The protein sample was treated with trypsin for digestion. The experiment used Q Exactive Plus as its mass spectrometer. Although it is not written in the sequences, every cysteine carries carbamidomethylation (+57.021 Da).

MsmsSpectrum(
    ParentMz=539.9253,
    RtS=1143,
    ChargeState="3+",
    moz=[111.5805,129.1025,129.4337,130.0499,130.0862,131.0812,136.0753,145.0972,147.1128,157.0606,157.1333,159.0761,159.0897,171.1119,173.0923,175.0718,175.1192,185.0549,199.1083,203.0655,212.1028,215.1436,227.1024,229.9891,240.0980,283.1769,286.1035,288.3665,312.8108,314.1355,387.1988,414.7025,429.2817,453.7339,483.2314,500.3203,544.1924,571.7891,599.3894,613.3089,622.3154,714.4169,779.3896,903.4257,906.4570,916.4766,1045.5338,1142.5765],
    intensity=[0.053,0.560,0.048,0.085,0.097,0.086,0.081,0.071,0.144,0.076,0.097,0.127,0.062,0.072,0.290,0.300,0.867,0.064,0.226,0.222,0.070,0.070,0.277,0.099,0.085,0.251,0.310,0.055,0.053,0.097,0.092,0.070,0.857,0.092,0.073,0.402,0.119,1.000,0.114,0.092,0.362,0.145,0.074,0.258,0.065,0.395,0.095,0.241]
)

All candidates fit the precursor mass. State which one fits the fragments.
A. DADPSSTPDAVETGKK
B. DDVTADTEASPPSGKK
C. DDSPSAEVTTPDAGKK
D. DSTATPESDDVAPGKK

Chosen: D (DSTATPESDDVAPGKK). b and y ions matched to peaks: 2 for A, 1 for B, 2 for C and 12 for D.

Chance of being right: 99%
Peak labels: 129.1025 y1-18 | 130.0862 y1-17 | 145.0972 int TA-28 | 147.1128 y1 | 171.1119 int VA | 173.0923 int TA | 175.0718 a2 | 185.0549 b2-18 | 199.1083 int TP | 203.0655 b2 | 215.1436 y4^2+ | 227.1024 int PE | 283.1769 int PGK | 286.1035 b3-18 | 314.1355 int PES | 429.2817 y4 | 500.3203 y5 | 544.1924 int PESDD | 571.7891 y11^2+ | 599.3894 y6 | 613.3089 y12-18^2+ | 622.3154 y12^2+ | 714.4169 y7 | 916.4766 y9 | 1045.5338 y10 | 1142.5765 y11